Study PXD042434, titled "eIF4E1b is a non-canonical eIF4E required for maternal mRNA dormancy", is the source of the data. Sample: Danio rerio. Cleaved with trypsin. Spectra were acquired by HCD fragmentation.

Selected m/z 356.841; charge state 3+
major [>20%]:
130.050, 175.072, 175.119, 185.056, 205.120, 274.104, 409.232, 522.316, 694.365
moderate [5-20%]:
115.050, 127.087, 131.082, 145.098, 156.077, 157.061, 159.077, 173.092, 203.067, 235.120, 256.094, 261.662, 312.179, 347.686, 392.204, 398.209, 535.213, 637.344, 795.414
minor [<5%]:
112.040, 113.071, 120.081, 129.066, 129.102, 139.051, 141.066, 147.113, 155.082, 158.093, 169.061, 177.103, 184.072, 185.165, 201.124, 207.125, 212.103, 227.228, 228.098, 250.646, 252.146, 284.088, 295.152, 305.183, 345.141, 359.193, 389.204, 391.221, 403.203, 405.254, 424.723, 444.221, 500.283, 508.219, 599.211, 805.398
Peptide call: DSATGDLPHR, 0.99
Monoisotopic mass: 1067.4996 Da
Source protein: Protein ERGIC-53 precursor (lman1, A0AB13A3S9)
Organism: Danio rerio
Measured neutral mass: 1067.501 Da
Termini: one end was not made by the enzyme
Stretches of unproven order: D1-S2
Fragment assignments:
131.082,internal SA-CO
141.066,internal SA-H2O
145.098,internal AT-CO
155.082,internal AT-H2O
158.093,y1-NH3
159.077,internal SA
173.092,internal AT
175.072,a2
175.119,y1
185.056,b2-H2O
203.067,b2
205.120,y3^2
207.125,internal PH-CO
235.120,internal PH
256.094,b3-H2O
261.662,y4^2
274.104,b3
295.152,y2-NH3
312.179,y2
345.141,internal ATGD
347.686,y6^2
389.204,y7-H2O^2
391.221,y3-H2O
392.204,y3-NH3
398.209,y7^2
409.232,y3
424.723,y8-H2O^2
522.316,y4
637.344,y5
694.365,y6
795.414,y7